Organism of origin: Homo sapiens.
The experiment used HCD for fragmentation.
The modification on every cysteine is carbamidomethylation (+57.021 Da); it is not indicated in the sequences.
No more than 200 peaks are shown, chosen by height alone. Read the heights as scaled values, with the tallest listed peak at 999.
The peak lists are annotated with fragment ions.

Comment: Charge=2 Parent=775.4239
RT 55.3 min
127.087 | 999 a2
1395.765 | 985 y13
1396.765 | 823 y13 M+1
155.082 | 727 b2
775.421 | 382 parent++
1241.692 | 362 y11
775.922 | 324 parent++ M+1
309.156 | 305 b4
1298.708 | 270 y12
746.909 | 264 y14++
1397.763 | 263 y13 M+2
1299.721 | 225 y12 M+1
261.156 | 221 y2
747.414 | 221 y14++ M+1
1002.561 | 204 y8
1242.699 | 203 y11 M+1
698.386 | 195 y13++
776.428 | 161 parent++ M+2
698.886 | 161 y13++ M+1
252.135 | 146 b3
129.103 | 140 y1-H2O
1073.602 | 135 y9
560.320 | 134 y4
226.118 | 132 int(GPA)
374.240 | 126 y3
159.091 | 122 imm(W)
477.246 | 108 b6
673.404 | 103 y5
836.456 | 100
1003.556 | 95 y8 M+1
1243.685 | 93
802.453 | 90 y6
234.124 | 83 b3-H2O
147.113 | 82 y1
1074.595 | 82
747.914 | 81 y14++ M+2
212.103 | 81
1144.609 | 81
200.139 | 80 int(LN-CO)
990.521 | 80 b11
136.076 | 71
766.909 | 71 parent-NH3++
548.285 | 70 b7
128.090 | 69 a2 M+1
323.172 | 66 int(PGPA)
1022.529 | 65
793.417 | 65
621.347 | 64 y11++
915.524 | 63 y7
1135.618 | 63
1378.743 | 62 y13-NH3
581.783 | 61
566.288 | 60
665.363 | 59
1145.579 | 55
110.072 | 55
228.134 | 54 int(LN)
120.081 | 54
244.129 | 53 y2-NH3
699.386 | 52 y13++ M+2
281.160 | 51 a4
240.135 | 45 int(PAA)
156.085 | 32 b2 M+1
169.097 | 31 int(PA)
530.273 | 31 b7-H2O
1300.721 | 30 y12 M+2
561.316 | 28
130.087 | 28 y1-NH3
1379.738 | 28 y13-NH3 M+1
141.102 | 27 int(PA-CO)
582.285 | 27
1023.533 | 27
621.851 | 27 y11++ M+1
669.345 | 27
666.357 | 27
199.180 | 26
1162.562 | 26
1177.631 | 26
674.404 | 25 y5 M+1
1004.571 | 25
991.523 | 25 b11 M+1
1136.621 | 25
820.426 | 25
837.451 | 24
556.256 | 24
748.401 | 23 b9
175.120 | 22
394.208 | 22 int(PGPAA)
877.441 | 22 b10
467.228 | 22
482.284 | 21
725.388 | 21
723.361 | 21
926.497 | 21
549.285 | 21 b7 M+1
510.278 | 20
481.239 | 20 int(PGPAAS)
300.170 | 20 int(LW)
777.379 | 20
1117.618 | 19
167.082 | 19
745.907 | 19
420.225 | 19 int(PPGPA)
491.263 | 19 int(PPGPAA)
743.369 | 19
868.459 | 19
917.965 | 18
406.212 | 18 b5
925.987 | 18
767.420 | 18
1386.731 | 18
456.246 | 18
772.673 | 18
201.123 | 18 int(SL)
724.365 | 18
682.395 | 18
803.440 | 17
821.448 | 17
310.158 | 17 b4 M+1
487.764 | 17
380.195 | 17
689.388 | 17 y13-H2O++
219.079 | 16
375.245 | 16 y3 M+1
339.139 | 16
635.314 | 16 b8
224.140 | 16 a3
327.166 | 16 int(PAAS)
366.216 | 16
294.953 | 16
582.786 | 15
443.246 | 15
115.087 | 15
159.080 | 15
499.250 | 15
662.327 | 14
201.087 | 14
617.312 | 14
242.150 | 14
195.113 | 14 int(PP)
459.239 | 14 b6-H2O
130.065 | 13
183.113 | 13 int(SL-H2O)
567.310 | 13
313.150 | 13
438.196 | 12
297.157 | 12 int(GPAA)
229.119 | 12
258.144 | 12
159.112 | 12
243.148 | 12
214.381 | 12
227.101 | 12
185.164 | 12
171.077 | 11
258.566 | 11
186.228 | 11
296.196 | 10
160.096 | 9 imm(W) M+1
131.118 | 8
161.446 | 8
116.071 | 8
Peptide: GPPGPAASLELWLNK
Reliability: 0.99
PTMs: none
Formula: C72H112N18O20
Precursor mass error: +2.1 ppm
Intensity explained: 82%
Cleavages seen: 14 of 14
Source protein: ADP-ribosylation factor-binding protein GGA2 (GGA2, Q9UJY4)
Position in protein: 18-32
Taxon: Homo sapiens
Observed mass: 1548.833 Da
Residues whose order the peaks leave open: none